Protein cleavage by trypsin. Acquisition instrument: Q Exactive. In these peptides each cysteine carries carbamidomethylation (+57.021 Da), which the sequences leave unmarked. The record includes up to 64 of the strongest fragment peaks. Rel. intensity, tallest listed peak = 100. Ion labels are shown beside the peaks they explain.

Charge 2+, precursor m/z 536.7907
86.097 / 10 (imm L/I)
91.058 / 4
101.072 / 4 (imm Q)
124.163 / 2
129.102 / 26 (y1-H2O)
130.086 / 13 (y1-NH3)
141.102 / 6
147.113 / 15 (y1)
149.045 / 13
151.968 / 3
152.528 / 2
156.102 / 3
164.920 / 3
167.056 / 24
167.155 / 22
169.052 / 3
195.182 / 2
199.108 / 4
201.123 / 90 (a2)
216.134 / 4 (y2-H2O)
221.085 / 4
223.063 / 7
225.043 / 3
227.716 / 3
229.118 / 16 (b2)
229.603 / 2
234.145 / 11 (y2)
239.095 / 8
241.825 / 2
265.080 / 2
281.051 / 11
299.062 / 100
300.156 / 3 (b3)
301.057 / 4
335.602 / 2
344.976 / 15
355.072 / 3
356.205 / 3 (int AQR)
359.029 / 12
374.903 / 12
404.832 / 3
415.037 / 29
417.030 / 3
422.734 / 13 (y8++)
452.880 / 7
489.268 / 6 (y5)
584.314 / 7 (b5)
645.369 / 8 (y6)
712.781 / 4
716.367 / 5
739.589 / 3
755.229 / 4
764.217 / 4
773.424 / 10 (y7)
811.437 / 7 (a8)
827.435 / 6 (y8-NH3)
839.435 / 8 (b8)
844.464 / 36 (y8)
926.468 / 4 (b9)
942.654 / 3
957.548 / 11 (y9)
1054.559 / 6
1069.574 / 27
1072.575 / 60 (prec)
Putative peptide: DIAQRPSASK
Conf.: 0.99
Next best: n/a
Calculated monoisotopic mass: 1071.5673 Da
Mass error: -0.4 ppm
Bonds covered: 7 of 9
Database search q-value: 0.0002
Observed mass: 1071.567 Da
Residues whose order the peaks leave open: P6-A8